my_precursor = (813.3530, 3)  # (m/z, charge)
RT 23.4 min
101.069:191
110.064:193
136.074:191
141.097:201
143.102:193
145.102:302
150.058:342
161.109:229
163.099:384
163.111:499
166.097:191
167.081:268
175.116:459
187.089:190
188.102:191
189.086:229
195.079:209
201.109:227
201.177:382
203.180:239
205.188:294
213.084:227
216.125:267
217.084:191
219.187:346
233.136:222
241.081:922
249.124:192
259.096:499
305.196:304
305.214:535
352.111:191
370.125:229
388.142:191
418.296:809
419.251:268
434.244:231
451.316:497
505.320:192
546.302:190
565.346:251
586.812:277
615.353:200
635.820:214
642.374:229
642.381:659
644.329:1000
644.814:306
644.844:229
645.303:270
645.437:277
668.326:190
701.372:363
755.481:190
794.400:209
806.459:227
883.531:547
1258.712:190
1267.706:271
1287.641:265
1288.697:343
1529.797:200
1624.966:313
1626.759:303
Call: (itraq8)-LSHLQSSDDIQEEEEEDM
Chance of being right: 90%
Modified residues: an iTRAQ 8-plex tag on the N-terminus
Formula: C92[13C]7H156N25[15N]O43S
Precursor mass error: -15.3 ppm
Explained intensity: 23%
Bonds covered: 8 of 17
Measured neutral mass: 2437.037 Da
Peak labels:
m/z 150.058: y_1
m/z 418.296: b_1
m/z 505.320: b_2
m/z 586.812: b_8(2+)
m/z 635.820: b_9-17(2+)
m/z 642.381: b_3
m/z 644.329: b_9(2+)
m/z 755.481: b_4
m/z 883.531: b_5
m/z 1287.641: b_9

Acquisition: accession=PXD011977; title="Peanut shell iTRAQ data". Taxonomy: Arachis hypogaea. Experimental condition: run type: fraction series; material: shell; extract: high-pH reversed-phase peptide fraction; itraq channels: mixed treatment conditions. Enzyme: trypsin. The mass spectrometer used for acquisition was TripleTOF 5600.